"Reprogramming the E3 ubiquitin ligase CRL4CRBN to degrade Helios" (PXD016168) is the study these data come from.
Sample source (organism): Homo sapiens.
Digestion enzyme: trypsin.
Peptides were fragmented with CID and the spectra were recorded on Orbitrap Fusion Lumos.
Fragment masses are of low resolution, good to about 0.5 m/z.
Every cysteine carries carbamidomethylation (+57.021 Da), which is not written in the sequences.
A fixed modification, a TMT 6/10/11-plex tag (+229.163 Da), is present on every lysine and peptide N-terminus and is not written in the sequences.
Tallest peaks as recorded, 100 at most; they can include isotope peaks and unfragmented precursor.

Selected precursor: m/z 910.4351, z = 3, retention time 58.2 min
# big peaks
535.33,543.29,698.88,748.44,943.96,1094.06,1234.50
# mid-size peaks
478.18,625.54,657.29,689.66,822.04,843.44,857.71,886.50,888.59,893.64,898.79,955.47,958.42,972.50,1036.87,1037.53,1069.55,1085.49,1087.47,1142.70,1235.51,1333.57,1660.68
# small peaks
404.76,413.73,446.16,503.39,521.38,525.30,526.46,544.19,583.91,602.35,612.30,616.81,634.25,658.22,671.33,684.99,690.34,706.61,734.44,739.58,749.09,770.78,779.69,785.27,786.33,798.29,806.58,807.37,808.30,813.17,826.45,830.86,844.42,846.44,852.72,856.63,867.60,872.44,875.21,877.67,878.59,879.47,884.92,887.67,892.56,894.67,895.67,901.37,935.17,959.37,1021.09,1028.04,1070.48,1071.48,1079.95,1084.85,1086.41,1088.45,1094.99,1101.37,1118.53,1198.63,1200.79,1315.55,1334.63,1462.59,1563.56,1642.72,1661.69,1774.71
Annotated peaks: 1094.06 b18²⁺ | 543.29 y5 | 1234.50 y11 | 748.44 b12²⁺ | 698.88 b11²⁺ | 535.33 b8²⁺ | 943.96 b15²⁺ | 843.44 y8 | 1069.55 b8 | 1087.47 y10 | 886.50 b14²⁺ | 822.04 b13²⁺ or y15-H2O²⁺ | 1036.87 b17²⁺ | 958.42 y9 | 1660.68 y15 | 1333.57 y12 | 657.29 y6 | 1085.49 b18-NH3²⁺ or b18-H2O²⁺ | 478.18 b7²⁺ | 955.47 b7 | 1235.51 y11+i | 625.54 b10-H2O²⁺ | 1142.70 b19²⁺ | 972.50 b16²⁺ | 602.35 b4 | 830.86 y15²⁺ | 1661.69 y15+i | 1462.59 y13 | 826.45 b6 | 786.33 y7 | 1774.71 y16 | 1088.45 y10+i | 446.16 y4 | 844.42 y8+i | 1021.09 y18²⁺ | 525.30 y5-H2O | 959.37 y9+i | 1334.63 y12+i | 503.39 b3 | 1315.55 y12-H2O | 658.22 y6+i
Assignment: VSSVSHENPTEVFEDGENPPSSR
P(correct): 99%
Monoisotopic mass: 2728.2779 Da
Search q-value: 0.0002
Source protein: Protein DOP1A (DOP1A, Q5JWR5)
Organism: Homo sapiens
Measured neutral mass: 2728.283 Da
Order not fixed by the main ion series: V1-S3, P9-T10, P20-R23